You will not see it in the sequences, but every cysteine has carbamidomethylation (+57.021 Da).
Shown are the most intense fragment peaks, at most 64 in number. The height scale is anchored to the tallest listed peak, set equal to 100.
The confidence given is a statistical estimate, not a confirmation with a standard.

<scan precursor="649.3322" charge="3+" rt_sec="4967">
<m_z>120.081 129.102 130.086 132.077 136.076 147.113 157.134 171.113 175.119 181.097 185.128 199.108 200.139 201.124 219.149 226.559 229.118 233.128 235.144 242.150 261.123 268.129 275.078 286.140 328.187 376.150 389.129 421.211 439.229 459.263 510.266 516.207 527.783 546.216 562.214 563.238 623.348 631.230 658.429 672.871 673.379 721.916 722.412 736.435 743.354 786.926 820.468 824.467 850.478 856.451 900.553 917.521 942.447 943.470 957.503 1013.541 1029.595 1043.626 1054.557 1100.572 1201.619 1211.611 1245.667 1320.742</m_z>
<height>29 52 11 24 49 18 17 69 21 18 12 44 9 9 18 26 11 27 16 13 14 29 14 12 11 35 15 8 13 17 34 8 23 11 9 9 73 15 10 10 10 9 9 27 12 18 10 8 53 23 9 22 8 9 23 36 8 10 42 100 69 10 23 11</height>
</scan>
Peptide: NCVDLVSEEELLERLK, 0.90
Mods: only the fixed ones
Formula: C82H140N22O30S
Calculated mass: 1944.9826 Da
Precursor error: -4.0 ppm
Intensity explained: 13%
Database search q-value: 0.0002
Protein's organism: Fervidobacterium pennivorans
Neutral mass: 1944.975 Da
Order not shown by the fragments: N1-C2, D4-L5, S7-E8, E10-L11, L12-L15
Ions assigned: 129.102 [y1-H2O]; 130.086 [y1-NH3]; 147.113 [y1]; 200.139 [y3-NH3(2+)]; 275.078 [b2]; 658.429 [y5]; 672.871 [y11(2+)]; 673.379 [y11(2+) iso1]; 786.926 [y13(2+)]; 900.553 [y7]; 1029.595 [y8]; 1245.667 [y10]

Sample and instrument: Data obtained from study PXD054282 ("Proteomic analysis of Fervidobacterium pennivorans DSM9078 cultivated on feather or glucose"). The sample analysed here came from Fervidobacterium pennivorans DSM 9078. The sample: strain: DSM 9078; genome: CP003260. The digestion used trypsin. The instrument used was Orbitrap Exploris 480.